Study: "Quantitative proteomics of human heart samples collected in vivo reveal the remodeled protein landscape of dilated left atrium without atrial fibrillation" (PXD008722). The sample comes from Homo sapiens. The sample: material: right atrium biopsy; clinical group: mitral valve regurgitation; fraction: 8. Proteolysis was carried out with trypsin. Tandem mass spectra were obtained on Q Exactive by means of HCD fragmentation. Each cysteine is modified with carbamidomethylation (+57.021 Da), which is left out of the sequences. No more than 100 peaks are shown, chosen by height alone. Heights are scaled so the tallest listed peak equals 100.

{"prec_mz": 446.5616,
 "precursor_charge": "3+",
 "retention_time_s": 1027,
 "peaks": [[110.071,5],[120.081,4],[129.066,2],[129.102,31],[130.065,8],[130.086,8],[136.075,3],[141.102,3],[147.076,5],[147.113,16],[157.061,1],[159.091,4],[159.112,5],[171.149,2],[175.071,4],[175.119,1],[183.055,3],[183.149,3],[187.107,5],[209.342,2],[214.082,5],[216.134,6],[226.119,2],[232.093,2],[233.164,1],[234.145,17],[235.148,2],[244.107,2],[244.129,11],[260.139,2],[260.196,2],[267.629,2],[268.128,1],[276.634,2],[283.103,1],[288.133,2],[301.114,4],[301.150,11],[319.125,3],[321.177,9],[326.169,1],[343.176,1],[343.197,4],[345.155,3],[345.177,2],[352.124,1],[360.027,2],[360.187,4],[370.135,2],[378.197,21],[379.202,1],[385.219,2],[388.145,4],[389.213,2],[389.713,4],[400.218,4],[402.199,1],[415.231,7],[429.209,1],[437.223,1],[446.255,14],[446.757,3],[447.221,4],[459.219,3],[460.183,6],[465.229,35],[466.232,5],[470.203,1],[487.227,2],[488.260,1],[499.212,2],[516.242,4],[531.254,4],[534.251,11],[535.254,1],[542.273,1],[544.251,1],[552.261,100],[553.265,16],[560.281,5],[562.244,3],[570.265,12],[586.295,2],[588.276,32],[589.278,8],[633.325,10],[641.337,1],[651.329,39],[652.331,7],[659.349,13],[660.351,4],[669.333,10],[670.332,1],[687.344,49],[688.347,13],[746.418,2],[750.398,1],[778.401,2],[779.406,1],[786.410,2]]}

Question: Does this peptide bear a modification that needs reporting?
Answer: Modifications to report: none.

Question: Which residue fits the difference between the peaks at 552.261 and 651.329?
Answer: The residue mass of valine (V) is 99.068, which matches the gap of 99.068.

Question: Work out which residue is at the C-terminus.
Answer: It is lysine (K).

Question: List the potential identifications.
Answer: KDTWGVVSSGSSK (0.99)

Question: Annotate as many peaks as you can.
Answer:
147.11: y1+ +K
234.15: y2+ +S
321.18: y3+ +S
378.20: y4+ +G
465.23: y5+ +S
552.26: y6+ +S
276.63: y6++
651.33: y7+ +V
326.17: y7++
750.40: y8+ +V
244.13: b2+ +KD
345.18: b3+ +T
531.25: b4+ +W
588.28: b5+ +G
687.34: b6+ +V
786.41: b7+ +V
437.22: b8++ +S
129.10: y1-H2O+
130.09: y1-NH3+
360.19: y4-H2O+
534.25: y6-H2O+
267.63: y6-H2O++
633.33: y7-H2O+
226.12: b2-H2O+
570.27: b5-H2O+
669.33: b6-H2O+
544.25: b11-NH3++
216.13: a2+
560.28: a5+
659.35: a6+
147.08: int. SS-CO
157.06: int. SS-H2O
159.11: int. VS-CO
175.07: int. SS
187.11: int. VS
214.08: int. SSG-H2O
232.09: int. SSG
244.11: int. WG
260.14: int. TW-CO
288.13: int. TW
319.13: int. SSGS
343.18: int. WGV
343.20: int. GVVS
345.16: int. TWG
460.18: int. DTWG
159.09: Imm-W
235.15: y2+ isotope
379.20: y4+ isotope
466.23: y5+ isotope
535.25: y6-H2O+ isotope
553.27: y6+ isotope
589.28: b5+ isotope
652.33: y7+ isotope
660.35: a6+ isotope
670.33: b6-H2O+ isotope
688.35: b6+ isotope

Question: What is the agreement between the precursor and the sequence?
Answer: The calculated m/z is 446.5614, so the error is +0.5 ppm.

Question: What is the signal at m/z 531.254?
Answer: The peak at m/z 531.254 is assigned to b4+, which represents the first 4 residues (KDTW), charge 1+.

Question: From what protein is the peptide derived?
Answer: Titin (TTN, Q8WZ42), residues 18575 to 18587.

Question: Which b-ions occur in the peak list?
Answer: b2, b3, b4, b5, b6, b7 and b8.